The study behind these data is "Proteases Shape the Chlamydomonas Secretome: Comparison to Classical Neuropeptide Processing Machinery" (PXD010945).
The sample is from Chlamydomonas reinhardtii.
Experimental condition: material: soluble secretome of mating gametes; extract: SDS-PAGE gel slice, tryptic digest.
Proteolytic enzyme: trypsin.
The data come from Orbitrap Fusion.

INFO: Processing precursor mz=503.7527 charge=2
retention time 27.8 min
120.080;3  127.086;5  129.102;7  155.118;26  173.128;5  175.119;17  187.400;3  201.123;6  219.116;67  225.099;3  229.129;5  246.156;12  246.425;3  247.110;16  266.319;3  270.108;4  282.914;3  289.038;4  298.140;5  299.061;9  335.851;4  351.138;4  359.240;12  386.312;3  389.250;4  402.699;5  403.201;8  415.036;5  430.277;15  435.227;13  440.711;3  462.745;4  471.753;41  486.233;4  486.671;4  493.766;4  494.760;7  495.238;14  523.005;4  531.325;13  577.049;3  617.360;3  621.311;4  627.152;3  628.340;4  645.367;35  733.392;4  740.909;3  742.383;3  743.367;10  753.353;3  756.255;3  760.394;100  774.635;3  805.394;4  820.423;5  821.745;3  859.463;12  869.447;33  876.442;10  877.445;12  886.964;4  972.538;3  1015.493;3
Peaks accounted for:
| m/z | ion |
|---|---|
| 175.119 | y1 |
| 246.156 | y2 |
| 359.240 | y3 |
| 430.277 | y4 |
| 531.325 | y5 |
| 645.367 | y6 |
| 760.394 | y7 |
| 859.463 | y8 |
| 247.110 | b2 |
| 229.129 | y2-NH3 |
| 628.340 | y6-NH3 |
| 742.383 | y7-H2O |
| 743.367 | y7-NH3 |
| 298.140 | b3-CH4SO |
| 219.116 | a2 |
| 471.753 | precursor-CH4SO^2 |
| 495.238 | precursor-NH3^2 |
Assignment: M(+15.99)VDNTALAR, 99%
Modifications: oxidation on M1; Calculated monoisotopic mass: 1005.4913 Da; Precursor error: -0.5 ppm; Explained intensity: 59%; Taxon: Chlamydomonas reinhardtii; Order not shown by the fragments: none